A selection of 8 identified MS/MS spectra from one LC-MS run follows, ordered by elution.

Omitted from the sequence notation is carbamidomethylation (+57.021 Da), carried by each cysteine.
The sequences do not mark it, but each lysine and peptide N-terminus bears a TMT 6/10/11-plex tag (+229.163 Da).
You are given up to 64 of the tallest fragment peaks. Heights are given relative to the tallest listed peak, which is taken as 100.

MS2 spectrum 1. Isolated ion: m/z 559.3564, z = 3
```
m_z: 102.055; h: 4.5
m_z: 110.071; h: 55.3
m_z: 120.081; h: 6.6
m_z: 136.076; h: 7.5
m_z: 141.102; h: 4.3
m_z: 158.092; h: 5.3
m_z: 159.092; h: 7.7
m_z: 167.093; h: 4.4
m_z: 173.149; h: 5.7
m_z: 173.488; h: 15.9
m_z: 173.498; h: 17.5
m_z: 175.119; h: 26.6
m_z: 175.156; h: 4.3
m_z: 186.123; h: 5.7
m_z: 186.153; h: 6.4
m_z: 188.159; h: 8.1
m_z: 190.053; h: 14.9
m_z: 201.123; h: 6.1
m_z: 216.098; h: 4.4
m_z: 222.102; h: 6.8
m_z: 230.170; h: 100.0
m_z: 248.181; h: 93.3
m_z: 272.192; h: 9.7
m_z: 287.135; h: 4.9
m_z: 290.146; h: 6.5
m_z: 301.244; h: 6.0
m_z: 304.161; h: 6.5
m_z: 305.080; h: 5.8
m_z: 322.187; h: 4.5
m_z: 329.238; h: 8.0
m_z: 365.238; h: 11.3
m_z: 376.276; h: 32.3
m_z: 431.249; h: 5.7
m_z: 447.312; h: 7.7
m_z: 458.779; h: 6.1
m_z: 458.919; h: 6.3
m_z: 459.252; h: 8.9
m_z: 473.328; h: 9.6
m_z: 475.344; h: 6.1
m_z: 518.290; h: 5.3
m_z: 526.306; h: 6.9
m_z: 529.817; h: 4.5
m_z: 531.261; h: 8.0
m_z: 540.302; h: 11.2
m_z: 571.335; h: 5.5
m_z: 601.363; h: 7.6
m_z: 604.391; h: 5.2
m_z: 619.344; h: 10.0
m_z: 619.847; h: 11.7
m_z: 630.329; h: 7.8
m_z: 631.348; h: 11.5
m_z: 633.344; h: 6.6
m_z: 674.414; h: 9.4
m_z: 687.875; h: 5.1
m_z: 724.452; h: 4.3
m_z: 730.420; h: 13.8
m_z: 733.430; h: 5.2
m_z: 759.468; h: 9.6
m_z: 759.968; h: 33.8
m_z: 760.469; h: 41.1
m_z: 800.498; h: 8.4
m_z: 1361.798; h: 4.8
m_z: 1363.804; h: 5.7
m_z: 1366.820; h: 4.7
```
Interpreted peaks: 102.055 immonium E | 230.170 intact tag | 301.244 a1 | 329.238 b1 | 376.276 y1 | 475.344 y2 | 601.363 b7 2+ | 604.391 y3 | 674.414 y8 2+ | 733.430 y4
Call: VSGIKEEVK - 90%
Backbone bonds with an ion: 5 of 8
Protein: Reticulon (RTN4, A0A8D1UIZ3)
Taxon: Sus scrofa

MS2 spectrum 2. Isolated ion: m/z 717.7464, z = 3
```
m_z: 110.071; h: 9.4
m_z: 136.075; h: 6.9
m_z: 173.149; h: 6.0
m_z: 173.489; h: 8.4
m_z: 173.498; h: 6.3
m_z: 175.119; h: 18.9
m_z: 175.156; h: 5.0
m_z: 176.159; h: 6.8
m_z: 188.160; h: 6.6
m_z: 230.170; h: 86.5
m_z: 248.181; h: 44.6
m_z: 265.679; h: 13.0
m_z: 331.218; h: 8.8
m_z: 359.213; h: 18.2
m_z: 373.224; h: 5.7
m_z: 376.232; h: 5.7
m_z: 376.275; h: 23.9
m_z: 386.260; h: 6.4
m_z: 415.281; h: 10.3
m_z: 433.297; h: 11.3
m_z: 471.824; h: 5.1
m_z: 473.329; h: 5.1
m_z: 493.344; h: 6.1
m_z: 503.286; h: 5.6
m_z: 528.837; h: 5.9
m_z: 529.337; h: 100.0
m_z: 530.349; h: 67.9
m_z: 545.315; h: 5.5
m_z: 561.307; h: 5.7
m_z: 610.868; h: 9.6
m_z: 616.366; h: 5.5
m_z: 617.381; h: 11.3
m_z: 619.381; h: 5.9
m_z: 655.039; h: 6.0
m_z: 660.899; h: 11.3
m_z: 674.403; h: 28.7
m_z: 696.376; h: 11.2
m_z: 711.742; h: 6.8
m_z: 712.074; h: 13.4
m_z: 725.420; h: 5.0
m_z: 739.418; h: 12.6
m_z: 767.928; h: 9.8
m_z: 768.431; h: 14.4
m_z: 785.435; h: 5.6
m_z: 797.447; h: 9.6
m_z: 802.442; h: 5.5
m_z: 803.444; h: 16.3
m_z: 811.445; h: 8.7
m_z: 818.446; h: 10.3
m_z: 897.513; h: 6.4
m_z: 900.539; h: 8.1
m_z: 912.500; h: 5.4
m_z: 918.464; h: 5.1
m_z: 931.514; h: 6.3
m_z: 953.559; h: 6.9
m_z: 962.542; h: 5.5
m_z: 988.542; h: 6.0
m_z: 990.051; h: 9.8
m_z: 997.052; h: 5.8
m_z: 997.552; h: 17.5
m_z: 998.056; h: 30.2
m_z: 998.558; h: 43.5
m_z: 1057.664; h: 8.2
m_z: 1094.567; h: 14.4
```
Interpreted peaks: 136.075 immonium Y | 230.170 intact tag | 265.679 y3 2+ | 331.218 a1 | 359.213 b1 | 376.275 y1 | 415.281 b3 2+ | 433.297 y2 | 471.824 b4 2+ | 529.337 b5 2+ | 530.349 y3 | 610.868 b6 2+ | 617.381 y4 | 674.403 y5 | 711.742 precursor-H2O 3+ | 712.074 precursor-NH3 3+ | 739.418 b8 2+ | 767.928 b9 2+ | 768.431 b9 2+ 13C | 785.435 y6-H2O | 802.442 b10-H2O 2+ | 803.444 y6 | 811.445 b10 2+ | 1057.664 b5 | 1094.567 y8
Call: ELKLDYQEGSPGK - 99%
Backbone bonds with an ion: 11 of 12

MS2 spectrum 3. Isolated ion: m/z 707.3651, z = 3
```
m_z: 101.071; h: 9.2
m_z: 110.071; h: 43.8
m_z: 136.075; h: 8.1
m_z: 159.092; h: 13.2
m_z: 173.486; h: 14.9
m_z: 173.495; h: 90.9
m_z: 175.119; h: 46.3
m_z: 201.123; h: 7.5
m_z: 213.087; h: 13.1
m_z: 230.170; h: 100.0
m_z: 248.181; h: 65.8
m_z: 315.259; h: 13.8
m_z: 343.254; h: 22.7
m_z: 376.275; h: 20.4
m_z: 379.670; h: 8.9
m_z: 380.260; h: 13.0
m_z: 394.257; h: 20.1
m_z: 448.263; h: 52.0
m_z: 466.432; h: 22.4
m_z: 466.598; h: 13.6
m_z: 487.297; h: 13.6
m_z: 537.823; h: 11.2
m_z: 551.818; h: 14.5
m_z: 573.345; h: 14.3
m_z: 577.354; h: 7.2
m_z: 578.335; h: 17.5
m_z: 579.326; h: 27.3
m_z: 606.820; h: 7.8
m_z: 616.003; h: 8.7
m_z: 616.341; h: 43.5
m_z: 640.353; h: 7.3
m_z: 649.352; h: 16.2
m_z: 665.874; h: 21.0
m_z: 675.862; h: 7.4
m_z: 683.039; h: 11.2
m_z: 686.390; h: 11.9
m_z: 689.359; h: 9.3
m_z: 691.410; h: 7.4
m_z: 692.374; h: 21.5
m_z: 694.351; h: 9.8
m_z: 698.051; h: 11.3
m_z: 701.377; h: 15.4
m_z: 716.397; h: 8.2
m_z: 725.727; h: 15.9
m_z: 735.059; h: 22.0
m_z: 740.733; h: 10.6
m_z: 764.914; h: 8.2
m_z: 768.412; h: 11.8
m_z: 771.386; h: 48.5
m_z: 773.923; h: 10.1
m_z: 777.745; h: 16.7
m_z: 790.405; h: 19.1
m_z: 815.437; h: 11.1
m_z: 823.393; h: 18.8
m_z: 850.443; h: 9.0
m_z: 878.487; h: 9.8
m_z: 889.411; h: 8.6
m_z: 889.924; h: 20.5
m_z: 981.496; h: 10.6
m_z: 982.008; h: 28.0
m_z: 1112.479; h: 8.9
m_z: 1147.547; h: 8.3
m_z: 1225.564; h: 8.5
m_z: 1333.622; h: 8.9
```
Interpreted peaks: 101.071 immonium Q | 136.075 immonium Y | 175.119 y1 | 230.170 intact tag | 315.259 a1 | 343.254 b1 | 448.263 b6 2+ | 579.326 y4 | 640.353 b10-H2O 2+ | 649.352 b10 2+ | 694.351 y5 | 771.386 b12 2+ | 823.393 y6 | 878.487 b6-NH3 | 889.411 y15 2+ | 1112.479 y9 | 1225.564 y10
Call: IPSRPDISSDEDIQYR - 90%
Backbone bonds with an ion: 7 of 15

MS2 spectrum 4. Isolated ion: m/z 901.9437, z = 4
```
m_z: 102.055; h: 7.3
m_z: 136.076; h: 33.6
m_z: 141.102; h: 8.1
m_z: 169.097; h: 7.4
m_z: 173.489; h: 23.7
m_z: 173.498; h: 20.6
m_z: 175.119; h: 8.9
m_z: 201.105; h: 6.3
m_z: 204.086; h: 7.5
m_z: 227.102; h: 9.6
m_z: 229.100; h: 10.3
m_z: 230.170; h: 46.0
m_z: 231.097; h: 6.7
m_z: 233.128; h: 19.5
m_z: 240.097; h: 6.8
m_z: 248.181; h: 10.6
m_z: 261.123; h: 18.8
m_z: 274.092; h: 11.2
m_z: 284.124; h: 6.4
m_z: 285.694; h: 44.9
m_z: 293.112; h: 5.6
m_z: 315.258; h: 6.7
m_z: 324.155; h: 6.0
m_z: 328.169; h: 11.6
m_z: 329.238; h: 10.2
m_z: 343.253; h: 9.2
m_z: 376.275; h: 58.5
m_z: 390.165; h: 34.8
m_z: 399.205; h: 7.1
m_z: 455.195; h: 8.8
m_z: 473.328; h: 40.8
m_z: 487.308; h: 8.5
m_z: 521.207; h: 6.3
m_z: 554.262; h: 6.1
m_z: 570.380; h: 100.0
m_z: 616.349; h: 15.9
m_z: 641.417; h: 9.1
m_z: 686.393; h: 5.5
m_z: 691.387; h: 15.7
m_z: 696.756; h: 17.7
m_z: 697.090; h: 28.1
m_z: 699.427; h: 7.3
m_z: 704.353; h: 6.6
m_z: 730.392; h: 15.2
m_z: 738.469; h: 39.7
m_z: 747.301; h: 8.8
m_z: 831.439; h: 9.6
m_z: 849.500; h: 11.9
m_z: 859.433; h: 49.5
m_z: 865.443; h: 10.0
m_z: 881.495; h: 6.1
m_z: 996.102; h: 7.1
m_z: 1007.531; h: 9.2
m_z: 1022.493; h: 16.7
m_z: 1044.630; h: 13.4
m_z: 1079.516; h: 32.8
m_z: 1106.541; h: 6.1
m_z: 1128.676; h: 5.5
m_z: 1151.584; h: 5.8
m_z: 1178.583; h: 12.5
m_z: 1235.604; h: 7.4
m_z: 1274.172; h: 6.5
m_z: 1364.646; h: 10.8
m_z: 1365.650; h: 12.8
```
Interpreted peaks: 102.055 immonium E | 136.076 immonium Y | 141.102 internal PA-CO | 169.097 internal PA | 201.105 internal MP-CO | 227.102 internal EP | 229.100 internal MP | 230.170 intact tag | 231.097 internal TE | 233.128 internal PY-CO | 261.123 internal PY | 284.124 internal GEP | 285.694 y3 2+ | 293.112 internal EY | 324.155 internal PEP | 328.169 internal PMV | 329.238 b1 | 376.275 y1 | 390.165 internal EPY | 399.205 internal PMVA | 455.195 internal MPEP | 473.328 y2 | 487.308 b3 | 521.207 internal PYEM | 554.262 internal PEPMV | 570.380 y3 | 616.349 b4 | 641.417 y4 | 730.392 b5 | 738.469 y5 | 747.301 internal PYEMPE | 831.439 a6 | 849.500 y6-NH3 | 859.433 b6 | 1022.493 b7 | 1079.516 b8 | 1178.583 b9 | 1235.604 b10 | 1364.646 b11 | 1365.650 b11 13C
Call: VSAENEYGVGEPYEMPEPMVATEQPAPPK - 99%
Backbone bonds with an ion: 15 of 28

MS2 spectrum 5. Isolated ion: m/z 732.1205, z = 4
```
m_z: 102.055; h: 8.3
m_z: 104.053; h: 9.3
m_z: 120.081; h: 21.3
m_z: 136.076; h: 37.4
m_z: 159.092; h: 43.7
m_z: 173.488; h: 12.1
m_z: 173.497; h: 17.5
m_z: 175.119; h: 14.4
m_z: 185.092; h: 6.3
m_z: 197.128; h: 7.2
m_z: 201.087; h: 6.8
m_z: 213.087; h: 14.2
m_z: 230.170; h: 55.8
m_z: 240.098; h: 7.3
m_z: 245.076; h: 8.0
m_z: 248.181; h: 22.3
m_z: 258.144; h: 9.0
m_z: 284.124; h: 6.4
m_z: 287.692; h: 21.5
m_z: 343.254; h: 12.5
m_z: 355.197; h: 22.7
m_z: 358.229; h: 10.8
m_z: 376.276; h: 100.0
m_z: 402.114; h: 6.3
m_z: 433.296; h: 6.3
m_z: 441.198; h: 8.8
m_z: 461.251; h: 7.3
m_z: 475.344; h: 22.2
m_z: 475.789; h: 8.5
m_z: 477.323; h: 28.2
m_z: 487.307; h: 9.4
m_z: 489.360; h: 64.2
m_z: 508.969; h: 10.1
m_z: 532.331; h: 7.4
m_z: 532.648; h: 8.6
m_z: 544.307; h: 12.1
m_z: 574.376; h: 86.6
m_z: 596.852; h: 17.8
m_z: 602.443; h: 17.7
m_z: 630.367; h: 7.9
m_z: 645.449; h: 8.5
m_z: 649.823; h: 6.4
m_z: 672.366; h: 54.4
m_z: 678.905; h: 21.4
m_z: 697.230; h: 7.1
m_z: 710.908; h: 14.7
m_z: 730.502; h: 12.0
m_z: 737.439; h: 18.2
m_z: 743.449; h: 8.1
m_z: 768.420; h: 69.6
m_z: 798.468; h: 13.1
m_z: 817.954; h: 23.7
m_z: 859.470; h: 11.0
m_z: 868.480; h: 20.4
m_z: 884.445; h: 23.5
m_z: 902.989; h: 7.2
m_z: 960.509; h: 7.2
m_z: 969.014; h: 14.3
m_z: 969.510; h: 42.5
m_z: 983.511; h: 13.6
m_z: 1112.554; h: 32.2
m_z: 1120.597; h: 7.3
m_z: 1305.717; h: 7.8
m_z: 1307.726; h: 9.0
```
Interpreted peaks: 102.055 immonium E | 104.053 immonium M | 120.081 immonium F | 136.076 immonium Y | 159.092 immonium W | 185.092 internal PD-CO | 201.087 internal AE | 213.087 internal PD | 230.170 intact tag | 287.692 y3 2+ | 358.229 b1 | 376.276 y1 | 441.198 internal PDVE | 477.323 y2 | 544.307 b2 | 574.376 y3 | 672.366 b3 | 737.439 y4 | 868.480 y5 | 884.445 b5 | 983.511 b6 | 1112.554 b7
Call: QWQPDVEWAEQFGGAVMYPTK - 99%
Backbone bonds with an ion: 11 of 20

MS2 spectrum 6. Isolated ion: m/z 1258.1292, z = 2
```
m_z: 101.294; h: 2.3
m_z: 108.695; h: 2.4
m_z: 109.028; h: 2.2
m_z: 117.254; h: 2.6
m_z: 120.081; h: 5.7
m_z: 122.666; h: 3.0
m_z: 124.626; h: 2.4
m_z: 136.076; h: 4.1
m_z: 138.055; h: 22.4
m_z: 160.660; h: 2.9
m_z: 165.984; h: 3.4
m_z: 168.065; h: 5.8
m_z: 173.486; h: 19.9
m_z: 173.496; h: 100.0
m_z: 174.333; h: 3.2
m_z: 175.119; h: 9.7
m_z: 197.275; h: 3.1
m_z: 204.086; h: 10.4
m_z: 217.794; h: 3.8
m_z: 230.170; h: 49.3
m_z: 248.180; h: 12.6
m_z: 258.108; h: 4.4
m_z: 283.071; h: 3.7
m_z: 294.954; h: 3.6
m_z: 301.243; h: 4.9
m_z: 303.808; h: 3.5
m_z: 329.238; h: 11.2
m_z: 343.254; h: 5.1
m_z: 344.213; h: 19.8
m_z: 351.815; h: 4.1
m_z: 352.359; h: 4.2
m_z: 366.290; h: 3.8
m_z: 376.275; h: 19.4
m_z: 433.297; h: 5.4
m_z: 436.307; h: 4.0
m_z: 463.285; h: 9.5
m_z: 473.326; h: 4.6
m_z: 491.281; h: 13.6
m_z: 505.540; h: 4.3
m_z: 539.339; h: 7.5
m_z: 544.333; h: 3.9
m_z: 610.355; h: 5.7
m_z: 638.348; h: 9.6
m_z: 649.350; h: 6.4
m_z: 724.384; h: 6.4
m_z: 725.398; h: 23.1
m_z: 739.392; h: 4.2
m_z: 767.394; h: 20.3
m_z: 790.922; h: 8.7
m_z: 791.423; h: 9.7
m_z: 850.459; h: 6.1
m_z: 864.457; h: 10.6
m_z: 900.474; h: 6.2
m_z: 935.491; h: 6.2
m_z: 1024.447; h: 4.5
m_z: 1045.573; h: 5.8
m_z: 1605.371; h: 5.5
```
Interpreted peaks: 120.081 immonium F | 175.119 y1 | 230.170 intact tag | 344.213 b1 | 463.285 a2 | 491.281 b2 | 610.355 a3 | 638.348 b3 | 767.394 b4 | 1024.447 y8
Call: NFFEPTLLSNVTQEMLCSR - 90%
Backbone bonds with an ion: 6 of 18

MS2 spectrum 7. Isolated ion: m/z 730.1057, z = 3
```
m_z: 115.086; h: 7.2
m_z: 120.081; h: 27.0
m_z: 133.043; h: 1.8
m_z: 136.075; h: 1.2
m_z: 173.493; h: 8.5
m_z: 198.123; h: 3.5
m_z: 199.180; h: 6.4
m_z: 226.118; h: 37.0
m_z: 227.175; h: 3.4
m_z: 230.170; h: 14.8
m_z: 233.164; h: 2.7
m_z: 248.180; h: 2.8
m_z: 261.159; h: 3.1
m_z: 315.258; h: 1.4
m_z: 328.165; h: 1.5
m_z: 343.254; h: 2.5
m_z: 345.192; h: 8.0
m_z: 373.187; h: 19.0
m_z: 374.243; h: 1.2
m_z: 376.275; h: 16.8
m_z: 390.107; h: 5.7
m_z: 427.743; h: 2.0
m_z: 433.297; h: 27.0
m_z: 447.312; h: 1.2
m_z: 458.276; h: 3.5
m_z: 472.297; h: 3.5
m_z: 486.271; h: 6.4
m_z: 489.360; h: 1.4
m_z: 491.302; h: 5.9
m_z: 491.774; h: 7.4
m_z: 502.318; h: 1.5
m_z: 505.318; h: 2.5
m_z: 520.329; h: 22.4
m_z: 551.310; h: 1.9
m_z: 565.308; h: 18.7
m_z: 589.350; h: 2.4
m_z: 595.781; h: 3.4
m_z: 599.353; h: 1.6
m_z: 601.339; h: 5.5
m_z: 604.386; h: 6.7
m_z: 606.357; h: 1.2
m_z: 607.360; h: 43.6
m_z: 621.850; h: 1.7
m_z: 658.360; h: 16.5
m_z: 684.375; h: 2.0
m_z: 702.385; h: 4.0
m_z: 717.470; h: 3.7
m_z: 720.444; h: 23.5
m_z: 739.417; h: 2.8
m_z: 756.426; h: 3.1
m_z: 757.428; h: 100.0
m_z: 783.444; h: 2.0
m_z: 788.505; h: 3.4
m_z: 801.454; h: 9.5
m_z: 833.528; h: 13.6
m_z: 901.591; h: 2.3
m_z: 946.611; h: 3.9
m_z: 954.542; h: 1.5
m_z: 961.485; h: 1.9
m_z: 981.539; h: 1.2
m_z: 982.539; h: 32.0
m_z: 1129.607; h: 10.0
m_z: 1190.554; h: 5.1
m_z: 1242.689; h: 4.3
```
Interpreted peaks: 120.081 immonium F | 198.123 internal PQ-CO | 199.180 internal LI-CO | 226.118 internal PQ | 227.175 internal LI | 230.170 intact tag | 233.164 internal FL-CO | 261.159 internal FL | 315.258 a1 | 343.254 b1 | 373.187 internal PQF | 374.243 internal FLI | 376.275 y1 | 433.297 y2 | 472.297 b2 | 486.271 internal PQFL | 502.318 y3-H2O | 520.329 y3 | 589.350 y4-H2O | 599.353 internal PQFLI | 601.339 b3 | 607.360 y4 | 658.360 b4 | 720.444 y5 | 739.417 b5-H2O | 757.428 b5 | 833.528 y6 | 946.611 y7 | 954.542 a7 | 982.539 b7 | 1129.607 b8 | 1242.689 b9
Call: IEEGVPQFLILISSGK - 99%
Backbone bonds with an ion: 14 of 15

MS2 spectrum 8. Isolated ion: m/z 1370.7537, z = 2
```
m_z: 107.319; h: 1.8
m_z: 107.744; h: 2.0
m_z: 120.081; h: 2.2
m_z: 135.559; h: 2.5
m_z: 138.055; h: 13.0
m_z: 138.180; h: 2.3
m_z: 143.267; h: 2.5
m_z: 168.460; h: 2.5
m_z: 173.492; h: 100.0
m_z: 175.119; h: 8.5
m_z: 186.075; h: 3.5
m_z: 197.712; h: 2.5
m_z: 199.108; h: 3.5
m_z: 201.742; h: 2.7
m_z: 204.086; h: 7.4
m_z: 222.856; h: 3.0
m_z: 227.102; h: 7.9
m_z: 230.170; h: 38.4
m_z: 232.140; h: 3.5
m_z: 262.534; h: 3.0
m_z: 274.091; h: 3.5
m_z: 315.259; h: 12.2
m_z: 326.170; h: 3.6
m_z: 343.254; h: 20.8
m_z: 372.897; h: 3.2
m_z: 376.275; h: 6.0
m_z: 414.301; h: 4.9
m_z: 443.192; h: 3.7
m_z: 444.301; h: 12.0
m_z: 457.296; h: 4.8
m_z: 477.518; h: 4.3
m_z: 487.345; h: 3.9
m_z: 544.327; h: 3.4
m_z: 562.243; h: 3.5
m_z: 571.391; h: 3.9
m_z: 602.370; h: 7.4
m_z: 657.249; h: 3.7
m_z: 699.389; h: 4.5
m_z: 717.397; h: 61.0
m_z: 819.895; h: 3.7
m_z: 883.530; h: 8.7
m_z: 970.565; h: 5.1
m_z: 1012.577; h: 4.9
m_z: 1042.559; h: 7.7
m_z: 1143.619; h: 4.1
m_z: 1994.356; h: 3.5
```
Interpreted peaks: 175.119 y1 | 230.170 intact tag | 315.259 a1 | 326.170 internal DPL | 343.254 b1 | 444.301 b2 | 487.345 a3 | 602.370 b4 | 699.389 b5-H2O | 717.397 b5 | 883.530 y9 | 970.565 y10 | 1042.559 b8
Call: LTASDPLDTLGSEGALSPGGLASLLR - 90%
Backbone bonds with an ion: 8 of 25

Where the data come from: The sample derives from Sus scrofa domesticus. Recorded for this sample: strain: Large White; material: myocardial tissue. Digestion of the proteins employed trypsin. Fragmentation by HCD; spectra measured on Orbitrap Fusion.